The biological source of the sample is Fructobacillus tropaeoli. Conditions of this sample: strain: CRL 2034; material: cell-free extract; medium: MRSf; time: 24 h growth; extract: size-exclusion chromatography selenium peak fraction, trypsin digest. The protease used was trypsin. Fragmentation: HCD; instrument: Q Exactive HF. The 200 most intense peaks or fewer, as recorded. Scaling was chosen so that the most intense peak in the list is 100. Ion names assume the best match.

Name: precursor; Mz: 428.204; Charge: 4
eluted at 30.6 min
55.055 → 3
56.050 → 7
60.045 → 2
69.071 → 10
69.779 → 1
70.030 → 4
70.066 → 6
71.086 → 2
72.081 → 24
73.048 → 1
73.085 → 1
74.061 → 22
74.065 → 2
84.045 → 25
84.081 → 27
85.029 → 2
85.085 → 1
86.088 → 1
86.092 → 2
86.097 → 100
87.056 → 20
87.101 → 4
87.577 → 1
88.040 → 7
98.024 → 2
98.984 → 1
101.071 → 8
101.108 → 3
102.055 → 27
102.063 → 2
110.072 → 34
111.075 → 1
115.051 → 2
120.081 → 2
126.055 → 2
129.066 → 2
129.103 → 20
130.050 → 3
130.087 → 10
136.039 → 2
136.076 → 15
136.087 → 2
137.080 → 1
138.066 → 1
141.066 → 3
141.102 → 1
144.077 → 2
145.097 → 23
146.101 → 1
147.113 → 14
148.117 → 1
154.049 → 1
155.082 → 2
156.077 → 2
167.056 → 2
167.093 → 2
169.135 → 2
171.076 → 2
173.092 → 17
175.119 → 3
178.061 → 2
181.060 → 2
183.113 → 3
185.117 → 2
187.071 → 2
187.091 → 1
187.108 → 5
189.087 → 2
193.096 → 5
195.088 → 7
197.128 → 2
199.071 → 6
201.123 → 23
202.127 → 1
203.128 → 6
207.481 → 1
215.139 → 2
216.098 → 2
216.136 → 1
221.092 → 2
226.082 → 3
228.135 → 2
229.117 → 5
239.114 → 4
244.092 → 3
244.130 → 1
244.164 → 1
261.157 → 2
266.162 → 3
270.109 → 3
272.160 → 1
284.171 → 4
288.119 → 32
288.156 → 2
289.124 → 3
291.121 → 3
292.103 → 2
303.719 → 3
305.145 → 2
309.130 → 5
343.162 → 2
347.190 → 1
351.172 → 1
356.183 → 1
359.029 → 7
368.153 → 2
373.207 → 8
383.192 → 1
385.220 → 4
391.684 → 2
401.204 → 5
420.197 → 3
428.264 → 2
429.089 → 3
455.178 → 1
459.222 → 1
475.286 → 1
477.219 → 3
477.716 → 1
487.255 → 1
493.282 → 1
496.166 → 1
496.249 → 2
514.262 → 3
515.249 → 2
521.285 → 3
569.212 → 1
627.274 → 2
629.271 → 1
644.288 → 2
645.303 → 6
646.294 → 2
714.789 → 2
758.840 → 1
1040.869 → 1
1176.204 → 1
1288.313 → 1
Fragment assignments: y1(2+) at 74.061, Imm-E-H2O at 84.045, Imm-K-NH3 at 84.081, Imm-K-NH3 iso1 at 85.085, Imm-L/I at 86.097, Imm-N at 87.056, Imm-L/I iso1 at 87.101, Imm-D at 88.040, Imm-K at 101.108, Imm-E at 102.055, Imm-H at 110.072, Imm-H iso1 at 111.075, y1-H2O at 129.103, y1-NH3 at 130.087, a2 at 145.097, a2 iso1 at 146.101, y1 at 147.113, y1 iso1 at 148.117, b2-H2O at 155.082, GH-CO internal at 167.093, b2 at 173.092, AD internal at 187.071, GH internal at 195.088, DI-CO internal at 201.123, DI-CO internal iso1 at 202.127, NE-CO internal at 216.098, NE-H2O internal at 226.082, IN internal at 228.135, DI internal at 229.117, TH internal at 239.114, NE internal at 244.092, y2-H2O at 266.162, b3-H2O at 270.109, y2 at 284.171, b3 at 288.119, b3 iso1 at 289.124, NGH internal at 309.130, DIN internal at 343.162, a4 at 373.207, b4-H2O at 383.192, y3 at 385.220, y6(2+) at 391.684, b4 at 401.204, y7(2+) at 420.197, y8(2+) at 477.219, y8(2+) iso1 at 477.716, a5 at 487.255, y4-H2O at 496.249, y4 at 514.262, b5 at 515.249, b6 at 644.288, y5 at 645.303, y11-H2O(2+) at 646.294
What it could be:
1. TADINELNGHMETHK 0.99
Modified residues: none
Molecular formula: C70H112N22O26S
Calculated monoisotopic mass: 1708.7839 Da
Intensity explained: 69%
Protein match: Small ribosomal subunit protein uS15 (rpsO, A0A3F3H094)
Species: Fructobacillus tropaeoli
Neutral mass: 1708.787 Da